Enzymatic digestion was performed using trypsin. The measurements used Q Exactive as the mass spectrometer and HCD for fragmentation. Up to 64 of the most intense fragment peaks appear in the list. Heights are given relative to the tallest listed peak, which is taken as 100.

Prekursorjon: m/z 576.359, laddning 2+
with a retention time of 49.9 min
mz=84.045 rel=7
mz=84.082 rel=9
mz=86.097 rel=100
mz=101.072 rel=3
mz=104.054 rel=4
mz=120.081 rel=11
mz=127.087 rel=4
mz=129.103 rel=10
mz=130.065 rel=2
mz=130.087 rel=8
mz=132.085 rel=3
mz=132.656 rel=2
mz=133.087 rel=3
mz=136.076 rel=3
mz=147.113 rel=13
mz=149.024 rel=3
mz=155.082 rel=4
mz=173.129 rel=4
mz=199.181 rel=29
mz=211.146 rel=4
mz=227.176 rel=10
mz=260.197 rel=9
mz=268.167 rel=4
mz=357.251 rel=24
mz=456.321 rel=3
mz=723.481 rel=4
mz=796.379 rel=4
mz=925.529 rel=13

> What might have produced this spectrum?
* LLDSPGIVPIK (confidence 99%)

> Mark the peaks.
immonium K-NH3 84.082, immonium L/I 86.097, internal PG-CO 127.087, y1-H2O 129.103, y1-NH3 130.087, y1 147.113, internal PG 155.082, a2 199.181, internal PI 211.146, b2 227.176, y2 260.197, internal PGI 268.167, y3 357.251, y4 456.321, y7 723.481, y9 925.529

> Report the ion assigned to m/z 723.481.
Assignment for m/z 723.481: y7, i.e. the last 7 residues (PGIVPIK), charge 1+.